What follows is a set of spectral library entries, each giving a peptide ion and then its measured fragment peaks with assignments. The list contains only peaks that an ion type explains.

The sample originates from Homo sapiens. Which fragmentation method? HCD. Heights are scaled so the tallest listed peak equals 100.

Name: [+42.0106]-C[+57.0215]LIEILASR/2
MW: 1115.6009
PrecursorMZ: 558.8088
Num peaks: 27
102.0551 1 immonium E
133.0438 3 immonium C(cam)
175.0535 30 a_1
175.1193 5 y_1
199.1808 4 internal LI-28
203.0470 1 b_1
215.1394 3 internal IE-28
225.1238 16 internal IE-18
227.1757 2 internal LI
243.1340 5 internal IE
245.1258 2 y_2-17
262.1516 3 y_2
288.1378 64 a_2
298.1219 15 b_2-18
316.1327 47 b_2
316.1606 2 y_3-17
333.1883 11 y_3
338.2064 1 internal LIE-18
356.2182 4 internal LIE
401.2216 9 a_3
429.2125 7 b_3
446.2726 19 y_4
670.3831 5 y_6-18
688.3991 90 y_6
783.4728 3 y_7-18
801.4831 100 y_7
914.5670 14 y_8
How sure: near certain, 99%